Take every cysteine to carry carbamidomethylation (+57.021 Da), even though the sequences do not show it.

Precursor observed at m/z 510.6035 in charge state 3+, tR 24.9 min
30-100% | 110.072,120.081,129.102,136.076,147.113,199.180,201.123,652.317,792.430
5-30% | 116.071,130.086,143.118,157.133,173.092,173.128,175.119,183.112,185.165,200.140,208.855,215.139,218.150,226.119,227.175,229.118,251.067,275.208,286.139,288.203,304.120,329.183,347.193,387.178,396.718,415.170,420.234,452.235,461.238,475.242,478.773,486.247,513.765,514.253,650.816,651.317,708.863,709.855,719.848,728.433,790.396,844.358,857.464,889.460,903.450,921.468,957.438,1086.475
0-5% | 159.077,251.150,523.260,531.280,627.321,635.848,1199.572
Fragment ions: y1 147.11, y2 218.15, y3 347.19, y7 790.40, y8 889.46, y9²⁺ 513.77, y12²⁺ 652.32, y13²⁺ 708.86, b2 227.18, y1-H2O 129.10, y1-NH3 130.09, y2-H2O 200.14, y2-NH3 201.12, y3-H2O 329.18, a2 199.18, GGYH internal 415.17, imm(H) 110.07, imm(Y) 136.08
Candidate peptides:
  ILGGYHVNSELEAK - secure, 99%
Theoretical neutral mass: 1528.7886 Da
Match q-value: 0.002
Order not shown by the fragments: G3-Y5, N8-L11

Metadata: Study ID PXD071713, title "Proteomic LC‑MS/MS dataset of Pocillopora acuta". The specimen is from Pocillopora acuta. The study asks which coral proteins change at the onset of metamorphosis, from swimming planula to the metamorphosis-committed settler (stage 4). Pools of larvae from distinct brooding Pocillopora acuta parent colonies were sampled at both stages to consider maternal carry-over effects. The sample: material: whole larvae (pool of 10); time: planula larva. Proteins were proteolysed with trypsin. Setup: Q Exactive HF, HCD.